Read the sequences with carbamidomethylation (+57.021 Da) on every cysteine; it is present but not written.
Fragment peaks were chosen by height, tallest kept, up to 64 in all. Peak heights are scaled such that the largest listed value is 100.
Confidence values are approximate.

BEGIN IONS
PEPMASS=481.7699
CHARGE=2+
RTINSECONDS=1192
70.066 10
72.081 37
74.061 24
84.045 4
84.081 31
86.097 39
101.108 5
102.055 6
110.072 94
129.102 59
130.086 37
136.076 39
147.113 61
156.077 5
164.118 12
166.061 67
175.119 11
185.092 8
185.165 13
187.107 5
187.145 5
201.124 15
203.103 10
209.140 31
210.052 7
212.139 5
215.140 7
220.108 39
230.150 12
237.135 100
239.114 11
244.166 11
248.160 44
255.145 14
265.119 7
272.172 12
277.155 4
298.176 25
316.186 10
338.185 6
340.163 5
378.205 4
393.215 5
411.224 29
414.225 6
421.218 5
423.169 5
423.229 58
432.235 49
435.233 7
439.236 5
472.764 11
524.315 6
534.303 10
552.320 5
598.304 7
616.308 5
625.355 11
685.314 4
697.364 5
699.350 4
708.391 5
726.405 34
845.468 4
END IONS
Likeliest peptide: VHTTIYTK, very high, 99%
Calculated monoisotopic mass: 961.5233 Da
Mass error: +2.0 ppm
Intensity explained: 77%
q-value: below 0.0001
Residues whose order the peaks leave open: none
Marked peaks: imm(V) at 72.081 | imm(T) at 74.061 | imm(K-NH3) at 84.081 | imm(L/I) at 86.097 | imm(K) at 101.108 | imm(H) at 110.072 | y1-H2O+ at 129.102 | y1-NH3+ at 130.086 | imm(Y) at 136.076 | y1+ at 147.113 | TT-H2O internal at 185.092 | TI-CO internal at 187.145 | TT internal at 203.103 | a2+ at 209.140 | TI internal at 215.140 | y2-H2O+ at 230.150 | b2+ at 237.135 | HT internal at 239.114 | y2+ at 248.160 | YT internal at 265.119 | IY internal at 277.155 | TTI-H2O internal at 298.176 | TTI internal at 316.186 | b3+ at 338.185 | HTT internal at 340.163 | TIY internal at 378.205 | y3-H2O+ at 393.215 | y3+ at 411.224 | b4-H2O+ at 421.218 | y7-H2O++ at 423.229 | y7++ at 432.235 | b4+ at 439.236 | precursor-H2O++ at 472.764 | y4+ at 524.315 | b5-H2O+ at 534.303 | b5+ at 552.320 | y5+ at 625.355 | b6-H2O+ at 697.364 | y6-H2O+ at 708.391 | y6+ at 726.405

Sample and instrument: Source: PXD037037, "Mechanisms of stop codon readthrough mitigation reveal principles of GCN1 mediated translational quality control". The study's record names Caenorhabditis elegans and Homo sapiens. Cleavage enzyme: trypsin. MS2 spectra: HCD, acquired on Q Exactive HF.